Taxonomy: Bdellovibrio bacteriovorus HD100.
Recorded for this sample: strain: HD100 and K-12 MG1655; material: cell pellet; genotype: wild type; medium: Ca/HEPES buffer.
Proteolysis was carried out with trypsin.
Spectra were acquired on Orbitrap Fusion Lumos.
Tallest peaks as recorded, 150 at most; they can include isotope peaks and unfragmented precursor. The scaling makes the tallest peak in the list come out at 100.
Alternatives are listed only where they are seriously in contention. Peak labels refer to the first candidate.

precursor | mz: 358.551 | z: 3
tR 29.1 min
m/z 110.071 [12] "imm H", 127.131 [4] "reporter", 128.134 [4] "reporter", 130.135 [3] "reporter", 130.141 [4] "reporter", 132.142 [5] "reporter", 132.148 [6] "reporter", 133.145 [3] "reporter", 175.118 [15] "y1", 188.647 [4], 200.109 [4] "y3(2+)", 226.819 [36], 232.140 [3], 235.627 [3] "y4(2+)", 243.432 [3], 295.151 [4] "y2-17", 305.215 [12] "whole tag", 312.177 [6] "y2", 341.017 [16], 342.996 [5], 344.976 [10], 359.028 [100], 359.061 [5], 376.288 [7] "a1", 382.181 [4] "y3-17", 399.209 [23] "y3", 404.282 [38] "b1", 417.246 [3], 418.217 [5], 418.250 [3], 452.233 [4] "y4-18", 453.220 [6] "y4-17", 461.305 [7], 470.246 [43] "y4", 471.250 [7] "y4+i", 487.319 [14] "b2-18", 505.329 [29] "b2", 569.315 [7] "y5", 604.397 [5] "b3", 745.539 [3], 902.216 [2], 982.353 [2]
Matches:
#1 (tmtpro)-VTVASHR [99%]
Calculated mass: 1072.6314 Da; Matched intensity: 57%; Backbone bonds with an ion: 6 of 6; Taxon: Bdellovibrio bacteriovorus; Precursor neutral mass: 1072.631 Da; Order not shown by the fragments: none